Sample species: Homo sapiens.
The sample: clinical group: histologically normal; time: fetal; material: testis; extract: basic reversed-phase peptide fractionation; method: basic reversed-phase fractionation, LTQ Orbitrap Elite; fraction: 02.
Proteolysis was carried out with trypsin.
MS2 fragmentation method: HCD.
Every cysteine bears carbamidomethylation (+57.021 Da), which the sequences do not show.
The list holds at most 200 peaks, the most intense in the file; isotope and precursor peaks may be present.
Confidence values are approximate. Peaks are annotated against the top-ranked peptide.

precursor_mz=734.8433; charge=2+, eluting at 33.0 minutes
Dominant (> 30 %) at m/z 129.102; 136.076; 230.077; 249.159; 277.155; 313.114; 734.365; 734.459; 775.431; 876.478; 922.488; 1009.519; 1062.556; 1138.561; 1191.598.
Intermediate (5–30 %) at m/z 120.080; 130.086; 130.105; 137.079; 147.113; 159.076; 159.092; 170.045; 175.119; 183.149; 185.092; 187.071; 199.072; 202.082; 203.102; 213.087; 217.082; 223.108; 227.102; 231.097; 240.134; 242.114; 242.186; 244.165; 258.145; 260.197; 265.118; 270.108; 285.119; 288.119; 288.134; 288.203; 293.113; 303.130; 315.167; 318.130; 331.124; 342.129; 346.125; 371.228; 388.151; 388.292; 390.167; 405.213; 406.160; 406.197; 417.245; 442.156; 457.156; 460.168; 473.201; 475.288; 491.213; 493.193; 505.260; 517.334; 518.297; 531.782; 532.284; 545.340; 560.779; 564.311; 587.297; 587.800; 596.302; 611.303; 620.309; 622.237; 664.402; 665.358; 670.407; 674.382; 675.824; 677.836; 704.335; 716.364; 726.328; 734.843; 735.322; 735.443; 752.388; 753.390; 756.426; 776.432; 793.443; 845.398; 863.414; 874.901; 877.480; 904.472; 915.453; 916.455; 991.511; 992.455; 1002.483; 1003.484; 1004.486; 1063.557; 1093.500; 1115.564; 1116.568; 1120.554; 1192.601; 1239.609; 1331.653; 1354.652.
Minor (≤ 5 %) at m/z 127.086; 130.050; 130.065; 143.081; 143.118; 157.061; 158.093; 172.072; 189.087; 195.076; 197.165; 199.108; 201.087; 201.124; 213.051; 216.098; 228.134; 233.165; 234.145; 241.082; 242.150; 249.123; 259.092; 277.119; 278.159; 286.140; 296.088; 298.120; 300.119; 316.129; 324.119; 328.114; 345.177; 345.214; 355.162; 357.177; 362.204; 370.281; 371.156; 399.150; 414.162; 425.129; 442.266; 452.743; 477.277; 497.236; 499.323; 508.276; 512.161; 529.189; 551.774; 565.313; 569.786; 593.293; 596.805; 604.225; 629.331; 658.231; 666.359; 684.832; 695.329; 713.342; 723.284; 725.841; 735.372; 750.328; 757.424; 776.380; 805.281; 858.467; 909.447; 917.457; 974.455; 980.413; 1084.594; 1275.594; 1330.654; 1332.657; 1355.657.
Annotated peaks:
147.113: y1 +K
260.197: y2 +L
388.292: y3 +K
517.334: y4 +E
664.402: y5 +F
793.443: y6 +E
922.488: y7 +E
1009.519: y8 +S
505.260: y8^2
1138.561: y9 +E
569.786: y9^2
1239.609: y10 +T
620.309: y10^2
684.832: y11^2 +E
230.077: b2 +[+43.0058]-GE
331.124: b3 +T
460.168: b4 +E
805.281: b7 +SEE
129.102: y1-H2O
130.086: y1-NH3
242.186: y2-H2O
370.281: y3-H2O
499.323: y4-H2O
775.431: y6-H2O
904.472: y7-H2O
452.743: y7-H2O^2
991.511: y8-H2O
1120.554: y9-H2O
560.779: y9-H2O^2
611.303: y10-H2O^2
675.824: y11-H2O^2
313.114: b3-H2O
442.156: b4-H2O
529.189: b5-H2O
658.231: b6-H2O
202.082: a2
303.130: a3
725.841: precursor-H2O^2
726.328: precursor-NH3^2
734.843: precursor^2
300.119: int TES-H2O
318.130: int TES
328.114: int ESE-H2O
346.125: int ESE
371.228: int EKL
388.151: int EEF-H2O
405.213: int FEK
406.160: int EEF
493.193: int SEEF
518.297: int FEKL
120.080: imm(F)
776.432: y6-H2O iso1
Call: [+43.0058]-GETESEEFEKLK
Posterior probability: 99%
Modified residues: carbamylation on the N-terminus
Calculated monoisotopic mass: 1467.6729 Da
Error: -0.6 ppm
Explained intensity: 38%
Backbone bonds with an ion: 11 of 11
From protein: Caldesmon (CALD1, Q05682)
Organism: Homo sapiens
Precursor neutral mass: 1467.672 Da
Order taken from the database: none